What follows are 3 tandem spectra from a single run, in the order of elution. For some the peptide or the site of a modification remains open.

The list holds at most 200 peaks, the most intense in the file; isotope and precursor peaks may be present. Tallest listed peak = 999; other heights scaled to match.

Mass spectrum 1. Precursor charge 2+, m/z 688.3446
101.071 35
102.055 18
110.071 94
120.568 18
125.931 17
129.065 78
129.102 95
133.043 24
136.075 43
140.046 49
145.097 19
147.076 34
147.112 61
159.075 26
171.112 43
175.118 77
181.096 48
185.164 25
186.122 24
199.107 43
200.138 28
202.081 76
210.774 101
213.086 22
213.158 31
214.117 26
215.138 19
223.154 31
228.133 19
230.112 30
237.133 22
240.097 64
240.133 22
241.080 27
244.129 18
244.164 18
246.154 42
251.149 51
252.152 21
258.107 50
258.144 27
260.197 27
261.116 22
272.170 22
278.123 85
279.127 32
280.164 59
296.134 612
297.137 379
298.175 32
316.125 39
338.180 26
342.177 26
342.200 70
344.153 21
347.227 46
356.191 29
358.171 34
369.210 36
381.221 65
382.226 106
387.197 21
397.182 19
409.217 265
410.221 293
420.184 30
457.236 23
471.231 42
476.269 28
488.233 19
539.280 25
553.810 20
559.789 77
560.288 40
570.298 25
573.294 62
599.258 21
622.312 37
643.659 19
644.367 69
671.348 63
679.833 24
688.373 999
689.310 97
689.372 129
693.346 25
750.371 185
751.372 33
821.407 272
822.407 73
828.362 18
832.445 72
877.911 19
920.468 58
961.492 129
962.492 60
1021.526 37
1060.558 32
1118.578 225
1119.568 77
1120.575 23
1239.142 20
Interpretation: EQPTVAGATSTASR - 98%
Modified residues: none; Formula: C55H94N18O23
Peak identities: imm Q (101.071), a_1 (102.055), y_1 (175.118), int VAG (228.133), a_2 (230.112), b_2-H2O (240.097), b_2-NH3 (241.080), b_2 (258.107), int PTV-H2O (280.164), int PTV (298.175), int PTVA (369.210), y_12++ (559.789), y_12++ iso1 (560.288), y_6 (622.312), parent-NH3++ (679.833), y_7 (693.346), y_8 (750.371), y_8 iso1 (751.372), y_9 (821.407), y_9 iso1 (822.407), y_10 (920.468), y_11 (1021.526), y_12 (1118.578)

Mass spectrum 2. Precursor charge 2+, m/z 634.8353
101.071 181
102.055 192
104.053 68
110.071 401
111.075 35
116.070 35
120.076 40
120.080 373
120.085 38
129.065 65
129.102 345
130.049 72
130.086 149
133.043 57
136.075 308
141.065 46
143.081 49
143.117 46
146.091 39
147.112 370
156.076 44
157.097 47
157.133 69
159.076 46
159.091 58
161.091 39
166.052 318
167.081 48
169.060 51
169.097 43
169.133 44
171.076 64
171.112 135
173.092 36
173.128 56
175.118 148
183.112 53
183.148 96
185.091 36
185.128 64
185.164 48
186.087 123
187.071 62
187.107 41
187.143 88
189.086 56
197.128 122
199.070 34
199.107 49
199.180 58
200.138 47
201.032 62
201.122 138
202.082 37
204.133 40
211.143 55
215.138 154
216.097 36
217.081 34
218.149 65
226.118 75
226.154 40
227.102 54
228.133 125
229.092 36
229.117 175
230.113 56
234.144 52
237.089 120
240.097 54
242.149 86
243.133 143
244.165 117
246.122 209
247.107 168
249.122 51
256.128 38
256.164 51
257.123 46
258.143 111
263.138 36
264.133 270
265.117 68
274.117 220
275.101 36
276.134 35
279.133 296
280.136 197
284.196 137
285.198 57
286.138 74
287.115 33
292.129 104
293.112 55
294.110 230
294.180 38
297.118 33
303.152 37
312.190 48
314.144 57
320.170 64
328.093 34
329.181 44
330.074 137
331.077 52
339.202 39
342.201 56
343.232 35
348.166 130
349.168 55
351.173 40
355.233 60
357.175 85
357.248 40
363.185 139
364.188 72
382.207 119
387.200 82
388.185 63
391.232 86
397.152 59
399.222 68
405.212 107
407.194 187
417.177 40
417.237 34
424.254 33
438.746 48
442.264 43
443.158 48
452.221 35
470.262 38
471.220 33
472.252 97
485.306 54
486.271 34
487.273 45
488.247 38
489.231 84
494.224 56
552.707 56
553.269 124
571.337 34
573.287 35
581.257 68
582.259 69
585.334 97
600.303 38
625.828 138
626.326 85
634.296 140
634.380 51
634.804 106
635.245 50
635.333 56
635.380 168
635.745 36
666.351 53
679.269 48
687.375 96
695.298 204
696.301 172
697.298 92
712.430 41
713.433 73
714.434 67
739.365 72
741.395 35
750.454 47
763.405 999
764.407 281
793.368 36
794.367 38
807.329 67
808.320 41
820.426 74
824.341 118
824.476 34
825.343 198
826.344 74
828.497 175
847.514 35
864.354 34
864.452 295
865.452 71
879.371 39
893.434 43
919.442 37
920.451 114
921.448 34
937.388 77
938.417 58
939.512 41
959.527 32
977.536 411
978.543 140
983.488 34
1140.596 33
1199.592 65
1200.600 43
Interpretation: unidentified

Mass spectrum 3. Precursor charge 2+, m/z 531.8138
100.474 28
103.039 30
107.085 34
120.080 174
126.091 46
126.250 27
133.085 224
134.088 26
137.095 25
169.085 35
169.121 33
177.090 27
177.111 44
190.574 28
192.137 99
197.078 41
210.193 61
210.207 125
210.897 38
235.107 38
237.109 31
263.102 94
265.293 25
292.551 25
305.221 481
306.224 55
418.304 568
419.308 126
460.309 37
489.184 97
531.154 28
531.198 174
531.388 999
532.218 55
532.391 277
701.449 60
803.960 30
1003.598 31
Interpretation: unknown

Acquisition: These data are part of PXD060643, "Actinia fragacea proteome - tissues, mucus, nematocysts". Sample: Actinia fragacea. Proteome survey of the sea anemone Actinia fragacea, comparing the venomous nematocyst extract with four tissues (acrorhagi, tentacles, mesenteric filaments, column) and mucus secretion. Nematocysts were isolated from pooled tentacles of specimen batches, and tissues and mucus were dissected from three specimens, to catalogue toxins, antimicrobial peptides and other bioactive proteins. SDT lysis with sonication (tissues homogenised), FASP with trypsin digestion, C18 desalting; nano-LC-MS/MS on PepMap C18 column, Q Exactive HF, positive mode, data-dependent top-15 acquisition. Digestion was done with trypsin. The instrument was Q Exactive HF.